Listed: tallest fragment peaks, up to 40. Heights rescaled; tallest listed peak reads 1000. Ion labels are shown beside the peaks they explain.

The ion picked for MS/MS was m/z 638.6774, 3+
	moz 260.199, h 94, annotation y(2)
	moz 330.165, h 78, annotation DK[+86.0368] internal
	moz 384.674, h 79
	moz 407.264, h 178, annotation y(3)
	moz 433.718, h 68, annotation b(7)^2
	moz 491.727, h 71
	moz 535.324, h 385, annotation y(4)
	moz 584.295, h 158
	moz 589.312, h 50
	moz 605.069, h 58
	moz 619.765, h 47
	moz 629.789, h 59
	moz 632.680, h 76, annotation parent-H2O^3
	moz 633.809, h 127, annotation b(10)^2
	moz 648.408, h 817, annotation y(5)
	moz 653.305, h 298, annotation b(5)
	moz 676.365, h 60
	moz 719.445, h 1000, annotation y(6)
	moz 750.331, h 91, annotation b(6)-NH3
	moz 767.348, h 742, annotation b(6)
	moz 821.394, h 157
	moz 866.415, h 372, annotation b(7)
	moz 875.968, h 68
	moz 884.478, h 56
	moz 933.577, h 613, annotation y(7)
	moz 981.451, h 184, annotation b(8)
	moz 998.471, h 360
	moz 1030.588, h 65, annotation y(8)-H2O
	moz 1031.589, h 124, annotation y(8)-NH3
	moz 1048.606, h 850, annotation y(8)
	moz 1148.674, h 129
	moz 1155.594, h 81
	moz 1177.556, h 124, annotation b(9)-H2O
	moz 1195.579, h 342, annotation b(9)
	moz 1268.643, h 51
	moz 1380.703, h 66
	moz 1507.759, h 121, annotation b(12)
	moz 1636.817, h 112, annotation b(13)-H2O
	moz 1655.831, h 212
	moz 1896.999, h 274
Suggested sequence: IHC[+57.0215]LENVDK[+86.0368]ALQFLK
Assignment confidence: probable, 90%
Modifications: carbamidomethylation on C3 and hydroxyisobutyrylation on K9 | Chemical formula: C86H140N22O25S | Mass error: +1.2 ppm | Intensity explained: 77% | Cleavages seen: 9 of 14 | Observed mass: 1913.010 Da | Stretches of unproven order: I1-E5, L14-K15

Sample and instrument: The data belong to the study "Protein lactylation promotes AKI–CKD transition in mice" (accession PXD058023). This one is from Mus musculus. The sample: material: kidney. Proteolytic enzyme: trypsin. Note that the instrument was timsTOF Pro. Where isotope peaks gave a fragment's charge, it was converted to its singly charged m/z.